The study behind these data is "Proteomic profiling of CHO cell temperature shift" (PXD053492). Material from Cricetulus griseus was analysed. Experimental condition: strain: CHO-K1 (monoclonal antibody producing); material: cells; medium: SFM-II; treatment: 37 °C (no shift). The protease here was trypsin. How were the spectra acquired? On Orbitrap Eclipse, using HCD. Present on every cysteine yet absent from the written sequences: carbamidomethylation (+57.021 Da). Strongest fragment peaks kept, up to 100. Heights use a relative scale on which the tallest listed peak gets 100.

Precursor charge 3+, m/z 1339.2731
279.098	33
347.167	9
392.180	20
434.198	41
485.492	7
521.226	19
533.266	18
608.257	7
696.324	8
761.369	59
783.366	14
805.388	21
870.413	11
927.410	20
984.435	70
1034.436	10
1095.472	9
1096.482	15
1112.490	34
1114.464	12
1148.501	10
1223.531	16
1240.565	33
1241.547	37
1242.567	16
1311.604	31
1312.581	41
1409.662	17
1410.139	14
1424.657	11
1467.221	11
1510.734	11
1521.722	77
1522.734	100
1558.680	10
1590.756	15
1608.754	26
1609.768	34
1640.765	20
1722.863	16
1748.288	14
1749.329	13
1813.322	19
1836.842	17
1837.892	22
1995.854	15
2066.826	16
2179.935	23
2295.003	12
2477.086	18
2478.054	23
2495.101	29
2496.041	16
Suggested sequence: DYLESETCSLSSEQ[+0.9840]HDIAIDLSPLAQQGGSSYVSDGR
Confidence in the match: medium
Runners-up: DYLESETCSLSSEQHDIAIDLSPLAQQGGSSYVSDGR isolated at M+1 (very low)
A deamidated peptide is hard to tell from a heavier isotope of the unmodified one.
Precursor neutral mass: 4014.797 Da
Matched peaks under the best match: 347.167 is y3, 434.198 is y4, 533.266 is y5, 696.324 is y6, 783.366 is y7, 927.410 is y9, 984.435 is y10, 1112.490 is y11, 1240.565 is y12, 1311.604 is y13, 1424.657 is y14, 1521.722 is y15, 761.369 is y15++, 1608.754 is y16, 1836.842 is y18, 1409.662 is y27++, 1748.288 is y33++, 279.098 is b2, 392.180 is b3, 521.226 is b4, 608.257 is b5, 2066.826 is b18, 2179.935 is b19, 2295.003 is b20, 2495.101 is b22, 1095.472 is y11-NH3, 1223.531 is y12-NH3, 1590.756 is y16-H2O, 2477.086 is b22-H2O, 2478.054 is b22-NH3, 1522.734 is y15 iso1, 1609.768 is y16 iso1